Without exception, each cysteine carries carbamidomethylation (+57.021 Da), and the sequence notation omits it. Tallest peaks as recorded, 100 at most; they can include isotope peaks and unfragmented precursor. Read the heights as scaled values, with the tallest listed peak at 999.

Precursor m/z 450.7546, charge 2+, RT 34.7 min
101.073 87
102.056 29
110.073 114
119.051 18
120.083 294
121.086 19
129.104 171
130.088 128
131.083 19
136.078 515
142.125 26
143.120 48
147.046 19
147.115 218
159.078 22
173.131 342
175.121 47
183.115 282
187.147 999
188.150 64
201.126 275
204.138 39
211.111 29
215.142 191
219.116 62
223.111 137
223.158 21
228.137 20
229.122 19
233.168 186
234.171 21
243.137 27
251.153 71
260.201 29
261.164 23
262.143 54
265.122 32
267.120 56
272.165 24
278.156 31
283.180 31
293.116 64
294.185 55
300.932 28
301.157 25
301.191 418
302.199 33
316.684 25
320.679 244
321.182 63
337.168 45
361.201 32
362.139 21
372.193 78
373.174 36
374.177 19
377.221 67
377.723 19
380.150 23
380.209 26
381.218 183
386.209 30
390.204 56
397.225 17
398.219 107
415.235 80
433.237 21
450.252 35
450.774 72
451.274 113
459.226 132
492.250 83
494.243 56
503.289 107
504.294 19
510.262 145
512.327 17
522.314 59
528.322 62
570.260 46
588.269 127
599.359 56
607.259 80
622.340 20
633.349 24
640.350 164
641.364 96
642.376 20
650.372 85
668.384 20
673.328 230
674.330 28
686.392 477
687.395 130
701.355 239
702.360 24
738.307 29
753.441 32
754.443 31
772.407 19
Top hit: FLHLQDK
P(correct): 90%
Molecular formula: C42H65N11O11
Monoisotopic mass: 899.4865 Da
Backbone bonds with an ion: 6 of 6
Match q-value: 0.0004
Protein: 1,4-dihydroxy-2-naphthoate polyprenyltransferase (CKN69_00750, A0A2R7ZYU5)
Location: 266-272
Peak identities: 101.073 immonium Q | 110.073 immonium H | 120.083 immonium F | 121.086 immonium F isotope | 129.104 y1-H2O | 130.088 y1-NH3 | 147.115 y1 | 233.168 a2 | 234.171 a2 isotope | 261.164 b2 | 262.143 y2 | 320.679 y5 2+ | 321.182 y5 2+ isotope | 372.193 y3-H2O | 373.174 y3-NH3 | 374.177 y3-NH3 isotope | 377.221 y6 2+ | 377.723 y6 2+ isotope | 380.209 b3-H2O | 390.204 y3 | 494.243 int. HLQD | 503.289 y4 | 504.294 y4 isotope | 622.340 b5-NH3 | 640.350 y5 | 753.441 y6 | 754.443 y6 isotope
Looks chimeric with: TLSALNPGK, 2+, precursor 450.77. Ions: 204.138 y2 | 215.142 b2 | 301.191 y3 | 415.235 y4 | 528.322 y5 | 599.359 y6 | 686.392 y7

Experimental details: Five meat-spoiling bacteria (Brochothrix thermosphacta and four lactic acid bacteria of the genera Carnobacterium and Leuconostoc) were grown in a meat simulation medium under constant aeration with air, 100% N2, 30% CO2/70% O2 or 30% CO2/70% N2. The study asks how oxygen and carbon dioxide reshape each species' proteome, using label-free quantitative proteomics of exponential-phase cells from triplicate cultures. Proteins were subjected to digestion with trypsin. Spectra were recorded on Q Exactive HF-X using HCD fragmentation.